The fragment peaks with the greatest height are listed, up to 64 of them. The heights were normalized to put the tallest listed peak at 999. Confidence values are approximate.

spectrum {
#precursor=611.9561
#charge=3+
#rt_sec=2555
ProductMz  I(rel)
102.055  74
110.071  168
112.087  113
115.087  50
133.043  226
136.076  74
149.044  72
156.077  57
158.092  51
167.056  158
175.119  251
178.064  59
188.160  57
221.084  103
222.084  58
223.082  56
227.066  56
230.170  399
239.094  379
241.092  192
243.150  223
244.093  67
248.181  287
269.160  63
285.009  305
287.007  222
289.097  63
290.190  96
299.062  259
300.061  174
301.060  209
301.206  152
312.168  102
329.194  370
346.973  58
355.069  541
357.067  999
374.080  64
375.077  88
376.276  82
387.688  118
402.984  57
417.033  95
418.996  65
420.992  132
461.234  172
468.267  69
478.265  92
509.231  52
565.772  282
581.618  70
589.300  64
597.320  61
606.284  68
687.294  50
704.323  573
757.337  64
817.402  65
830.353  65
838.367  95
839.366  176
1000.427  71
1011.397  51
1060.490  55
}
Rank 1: [+229.1629]-AC[+57.0215]QDINEC[+57.0215]ERPGR (0.99)
Elemental formula: C69[13C]4H121N24[15N]O26S2; Calculated monoisotopic mass: 1832.8461 Da; Error: +0.2 ppm; Backbone bonds with an ion: 9 of 12; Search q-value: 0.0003; Residues the ladder does not order: N6-E7, C8-E9, P11-G12
Fragment matches:
mz,ion
175.119,y1
329.194,y3
243.150,y4++
387.688,y6++
509.231,y8++
565.772,y9++
301.206,b1
461.234,b2
589.300,b3
704.323,b4
817.402,b5
1060.490,b7
158.092,y1-NH3
312.168,y3-NH3
468.267,y4-NH3
757.337,y6-NH3
1000.427,y8-NH3
687.294,b4-NH3
606.284,p-NH3+++
102.055,immonium E
112.087,immonium R-NH3
133.043,immonium C(cam)
230.170,whole tag

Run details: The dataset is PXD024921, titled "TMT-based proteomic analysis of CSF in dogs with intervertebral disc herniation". Source organism: Canis lupus familiaris. Experimental condition: material: cerebrospinal fluid; multiplexed groups: intervertebral disc herniation and healthy control, with pooled internal standard. Digestion enzyme: trypsin. Instrument | Q Exactive Plus.